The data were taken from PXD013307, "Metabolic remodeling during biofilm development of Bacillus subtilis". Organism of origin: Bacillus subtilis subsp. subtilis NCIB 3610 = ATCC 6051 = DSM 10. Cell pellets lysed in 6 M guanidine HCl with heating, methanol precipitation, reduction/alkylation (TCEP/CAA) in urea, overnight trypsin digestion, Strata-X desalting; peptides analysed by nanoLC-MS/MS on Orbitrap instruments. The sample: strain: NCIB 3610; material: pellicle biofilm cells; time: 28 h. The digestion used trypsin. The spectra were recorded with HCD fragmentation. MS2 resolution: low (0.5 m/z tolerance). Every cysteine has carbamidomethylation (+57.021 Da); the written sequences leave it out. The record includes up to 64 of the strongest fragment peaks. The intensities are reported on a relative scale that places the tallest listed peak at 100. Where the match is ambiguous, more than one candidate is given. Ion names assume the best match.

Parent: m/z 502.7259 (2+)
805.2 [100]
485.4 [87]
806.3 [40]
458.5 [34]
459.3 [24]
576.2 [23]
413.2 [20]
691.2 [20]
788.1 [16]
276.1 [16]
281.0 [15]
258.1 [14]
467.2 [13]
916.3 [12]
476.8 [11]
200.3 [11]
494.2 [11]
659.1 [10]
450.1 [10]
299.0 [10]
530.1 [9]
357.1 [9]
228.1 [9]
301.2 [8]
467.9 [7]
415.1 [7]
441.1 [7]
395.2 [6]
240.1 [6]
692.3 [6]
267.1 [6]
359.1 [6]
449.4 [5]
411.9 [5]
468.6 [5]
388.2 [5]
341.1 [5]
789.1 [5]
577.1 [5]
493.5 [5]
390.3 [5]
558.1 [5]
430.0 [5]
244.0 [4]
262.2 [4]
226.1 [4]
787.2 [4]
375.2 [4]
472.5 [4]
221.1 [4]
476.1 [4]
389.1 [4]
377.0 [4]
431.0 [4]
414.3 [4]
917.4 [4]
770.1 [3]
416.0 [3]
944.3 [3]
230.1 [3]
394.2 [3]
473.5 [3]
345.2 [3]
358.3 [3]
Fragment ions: {"276.1": "y2 +EK", "413.2": "y3 +H", "576.2": "y4 +Y", "691.2": "y5 +D", "805.2": "y6 +N", "467.2": "y7(2+) +Q", "258.1": "y2-H2O", "395.2": "y3-H2O", "787.2": "y6-H2O", "916.3": "y7-NH3", "414.3": "y3 M+1", "577.1": "y4 M+1", "692.3": "y5 M+1", "806.3": "y6 M+1", "917.4": "y7-NH3 M+1"}
Shortlist:
#1 AQNDYHEK - high
PTMs: none | Precursor mass error: +1.3 ppm | Protein's organism: Bacillus subtilis | Measured neutral mass: 1003.437 Da | Residues the ladder does not order: E7-K8